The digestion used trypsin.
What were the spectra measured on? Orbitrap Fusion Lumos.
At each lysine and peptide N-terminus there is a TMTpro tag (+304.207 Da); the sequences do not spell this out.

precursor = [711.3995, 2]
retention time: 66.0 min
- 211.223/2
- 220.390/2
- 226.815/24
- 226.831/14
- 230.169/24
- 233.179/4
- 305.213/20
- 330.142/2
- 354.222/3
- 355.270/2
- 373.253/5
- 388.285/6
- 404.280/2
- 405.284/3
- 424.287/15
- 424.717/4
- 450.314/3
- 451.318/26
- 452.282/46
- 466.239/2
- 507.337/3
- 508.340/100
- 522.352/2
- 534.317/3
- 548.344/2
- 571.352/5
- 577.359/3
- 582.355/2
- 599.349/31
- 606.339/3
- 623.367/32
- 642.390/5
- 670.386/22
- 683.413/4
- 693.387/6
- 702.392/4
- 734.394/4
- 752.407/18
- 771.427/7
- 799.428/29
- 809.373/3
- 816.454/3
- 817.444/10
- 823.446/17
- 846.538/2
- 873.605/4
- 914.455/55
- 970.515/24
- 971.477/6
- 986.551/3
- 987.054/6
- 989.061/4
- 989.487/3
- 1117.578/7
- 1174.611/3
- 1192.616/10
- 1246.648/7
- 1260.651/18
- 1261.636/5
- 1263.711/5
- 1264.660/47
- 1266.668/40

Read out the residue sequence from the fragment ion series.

At charge 2+, a precursor m/z of 711.3995 gives a neutral mass of 1420.784 Da.

From a start of water plus a proton (19.018), the y ions read from the C-terminal end:
y1 451.318: +432.300 = K(+304.21)
y2 508.340: +57.022 = G
y3 623.367: +115.027 = a gap consistent with D
y4 752.407: +129.040 = E
y5 823.446: +71.039 = A
y6 970.515: +147.069 = F
From the last y ion to the intact peptide (MH+): 451.28 = F with the terminal +304.21

Take a proton (1.007) as the start and read the b series from the N-terminus:
b1 452.282: +451.275 = F with the terminal +304.21
b2 599.349: +147.067 = F
b3 670.386: +71.037 = A
b4 799.428: +129.042 = E
b5 914.455: +115.027 = a gap consistent with D
b6 971.477: +57.022 = G
Taking water and the last b ion from MH+ leaves 432.30 = K(+304.21)

What the steps support is FFAE[gap 115.027]GK; they leave the rest open.

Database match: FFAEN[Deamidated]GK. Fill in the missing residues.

115.027 = N[Deamidated] (calculated 115.027)
The peptide's calculated mass is 1420.785 Da.

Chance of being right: 0.99
Peak identities: 305.213 [cleaved tag] | 424.287 [a1] | 451.318 [y1] | 452.282 [b1] | 508.340 [y2] | 571.352 [a2] | 599.349 [b2] | 606.339 [y3-NH3] | 623.367 [y3] | 642.390 [a3] | 670.386 [b3] | 702.392 [p-H2O++] | 734.394 [y4-H2O] | 752.407 [y4] | 799.428 [b4] | 823.446 [y5] | 914.455 [b5] | 970.515 [y6] | 971.477 [b6]